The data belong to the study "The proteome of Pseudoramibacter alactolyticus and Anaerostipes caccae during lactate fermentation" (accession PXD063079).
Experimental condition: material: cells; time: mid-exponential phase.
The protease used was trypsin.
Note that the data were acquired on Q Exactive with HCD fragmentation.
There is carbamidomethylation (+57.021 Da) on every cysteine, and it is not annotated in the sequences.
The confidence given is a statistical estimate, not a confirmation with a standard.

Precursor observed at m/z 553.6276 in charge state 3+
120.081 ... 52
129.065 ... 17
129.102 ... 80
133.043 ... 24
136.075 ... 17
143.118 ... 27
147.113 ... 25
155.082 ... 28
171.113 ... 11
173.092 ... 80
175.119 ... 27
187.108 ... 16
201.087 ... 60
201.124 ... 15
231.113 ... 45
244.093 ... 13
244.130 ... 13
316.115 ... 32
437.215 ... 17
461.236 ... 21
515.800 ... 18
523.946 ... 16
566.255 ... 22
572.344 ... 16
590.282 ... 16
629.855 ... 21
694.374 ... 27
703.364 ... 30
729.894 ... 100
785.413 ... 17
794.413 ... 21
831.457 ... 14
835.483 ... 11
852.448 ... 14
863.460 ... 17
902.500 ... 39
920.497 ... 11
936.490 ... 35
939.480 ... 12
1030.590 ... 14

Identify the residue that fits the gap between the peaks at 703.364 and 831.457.
Measured gap 128.093 versus residue mass 128.095: a match to lysine (K).

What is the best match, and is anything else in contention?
{"AEAEDIKAKLEGEGAK": "99%"}

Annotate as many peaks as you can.
147.11 (y1), 461.24 (y5), 590.28 (y6), 703.36 (y7), 831.46 (y8), 902.50 (y9), 1030.59 (y10), 515.80 (y10^2), 572.34 (y11^2), 629.86 (y12^2), 694.37 (y13^2), 729.89 (y14^2), 794.41 (y15^2), 201.09 (b2), 129.10 (y1-H2O), 201.12 (y2-NH3), 785.41 (y15-H2O^2), 939.48 (b9-NH3), 173.09 (a2), 244.13 (a3), 129.07 (GA internal), 244.09 (GEG internal), 316.12 (AED internal)

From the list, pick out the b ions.
b2.

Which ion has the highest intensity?
Peak m/z 729.894 -> y14^2: the last 14 residues (AEDIKAKLEGEGAK), charge 2+.

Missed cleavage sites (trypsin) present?
Missed cleavage count: 2; located after K7 and K9.

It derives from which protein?
Large ribosomal subunit protein bL12 (rplL, B0MHE4, Anaerostipes caccae), residues 103 to 118.